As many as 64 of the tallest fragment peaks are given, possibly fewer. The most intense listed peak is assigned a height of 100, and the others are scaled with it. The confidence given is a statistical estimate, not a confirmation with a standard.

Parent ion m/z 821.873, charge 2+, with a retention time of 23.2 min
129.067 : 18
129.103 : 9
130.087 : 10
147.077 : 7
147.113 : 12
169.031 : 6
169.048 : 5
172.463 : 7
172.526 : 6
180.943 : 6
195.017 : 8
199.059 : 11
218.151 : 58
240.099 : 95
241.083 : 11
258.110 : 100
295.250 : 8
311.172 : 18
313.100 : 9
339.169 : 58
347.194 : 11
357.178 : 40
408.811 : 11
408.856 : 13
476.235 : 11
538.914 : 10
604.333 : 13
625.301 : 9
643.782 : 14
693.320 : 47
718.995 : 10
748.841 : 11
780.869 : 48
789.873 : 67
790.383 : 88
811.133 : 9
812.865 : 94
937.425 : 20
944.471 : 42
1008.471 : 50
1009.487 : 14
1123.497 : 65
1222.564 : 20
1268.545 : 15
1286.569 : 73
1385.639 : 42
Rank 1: EQVYDAM(+15.99)GEKEEAK
ID confidence: confident
Mods: oxidation on M7
Elemental formula: C68H107N17O28S
Intensity explained: 75%
Cleavages seen: 10 of 13
Species: Homo sapiens
Neutral mass: 1641.731 Da
Annotation: 147.11 y1; 218.15 y2; 347.19 y3; 476.24 y4; 604.33 y5; 937.43 y8; 1008.47 y9; 1123.50 y10; 1286.57 y11; 643.78 y11^2+; 1385.64 y12; 693.32 y12^2+; 258.11 b2; 357.18 b3; 129.10 y1-H2O; 130.09 y1-NH3; 944.47 y9-CH4SO; 1222.56 y11-CH4SO; 1268.55 y11-H2O; 748.84 y13-NH3^2+; 240.10 b2-H2O; 241.08 b2-NH3; 339.17 b3-H2O; 789.87 precursor-CH4SO^2+; 812.87 precursor-H2O^2+

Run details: Sample species: Homo sapiens. Protease: trypsin. For these spectra the fragmentation method was HCD.